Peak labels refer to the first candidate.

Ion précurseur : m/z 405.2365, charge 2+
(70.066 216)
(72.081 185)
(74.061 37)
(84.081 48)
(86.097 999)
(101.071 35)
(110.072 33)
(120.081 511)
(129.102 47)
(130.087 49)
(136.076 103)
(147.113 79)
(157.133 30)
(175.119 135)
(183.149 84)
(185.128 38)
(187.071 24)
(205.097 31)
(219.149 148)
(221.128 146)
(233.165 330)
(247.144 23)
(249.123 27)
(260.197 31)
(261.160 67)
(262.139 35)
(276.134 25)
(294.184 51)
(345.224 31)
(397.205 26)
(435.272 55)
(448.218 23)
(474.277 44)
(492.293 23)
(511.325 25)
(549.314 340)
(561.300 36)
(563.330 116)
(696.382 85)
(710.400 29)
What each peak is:
175.12,y1
345.22,y3
492.29,y4
549.31,y5
696.38,y6
261.16,b2
233.17,a2
205.10,FG internal
219.15,FV-CO internal
247.14,FV internal
72.08,Imm-V
86.10,Imm-L/I
120.08,Imm-F
Peptide call: IFGFVAR [high]
Mass error: -1.4 ppm | Species: Psylliodes chrysocephalus | Precursor neutral mass: 808.458 Da

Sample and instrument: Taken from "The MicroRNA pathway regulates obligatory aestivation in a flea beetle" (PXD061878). Organism of origin: Psylliodes chrysocephalus. Sample conditions: material: whole body, adult females (pool of 4). Protein digestion was performed with trypsin. Measured on Q Exactive (HCD).